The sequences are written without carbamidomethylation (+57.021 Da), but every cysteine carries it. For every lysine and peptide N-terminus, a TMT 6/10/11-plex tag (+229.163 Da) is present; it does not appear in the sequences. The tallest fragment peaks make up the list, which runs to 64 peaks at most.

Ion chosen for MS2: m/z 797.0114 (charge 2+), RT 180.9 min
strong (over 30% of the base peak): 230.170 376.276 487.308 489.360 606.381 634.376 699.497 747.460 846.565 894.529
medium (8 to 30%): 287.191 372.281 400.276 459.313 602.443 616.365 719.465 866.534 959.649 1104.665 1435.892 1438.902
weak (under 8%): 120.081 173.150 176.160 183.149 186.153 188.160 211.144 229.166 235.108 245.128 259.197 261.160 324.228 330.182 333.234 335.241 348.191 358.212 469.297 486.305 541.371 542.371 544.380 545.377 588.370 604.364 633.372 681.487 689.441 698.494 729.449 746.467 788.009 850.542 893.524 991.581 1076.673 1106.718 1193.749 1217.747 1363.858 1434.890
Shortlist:
#1 GLSFLFPLLK, 0.99
Modifications: only the fixed ones
Molecular formula: C74[13C]8H131N13[15N]2O16
Theoretical neutral mass: 1592.0107 Da
Cleavages seen: 9 of 9
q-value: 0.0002
Organism: Homo sapiens
Observed mass: 1592.008 Da
Order not fixed by the main ion series: none
What each peak is: 699.497: y4, 747.460: b5, 634.376: b4, 894.529: b6, 230.170: intact tag, 376.276: y1, 487.308: b3, 489.360: y2, 606.381: a4, 846.565: y5, 287.191: b1, 400.276: b2, 372.281: a2, 719.465: a5, 866.534: a6, 616.365: b4-H2O, 1104.665: b8, 459.313: a3, 959.649: y6, 602.443: y3, 120.081: Imm-F, 211.144: internal PL, 469.297: b3-H2O, 259.197: a1, 1193.749: y8, 183.149: internal PL-CO, 588.370: y8-H2O^2+, 1217.747: b9, 1106.718: y7, 358.212: internal LFP, 991.581: b7, 235.108: internal SF, 1076.673: a8, 348.191: internal LSF, 788.009: precursor-H2O^2+, 324.228: internal PLL, 330.182: internal LSF-H2O, 261.160: internal FL, 245.128: internal FP, 729.449: b5-H2O, 681.487: y4-H2O

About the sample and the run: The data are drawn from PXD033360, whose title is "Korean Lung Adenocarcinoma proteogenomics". The biological material was derived from Homo sapiens. Experimental condition: material: lung tissue; clinical group: never-smoker lung adenocarcinoma without EGFR or ALK alteration; extract: tryptic peptides, high-pH reversed-phase fraction, global proteome; fraction: 21. Proteolysis: trypsin. Acquisition: HCD on Q Exactive.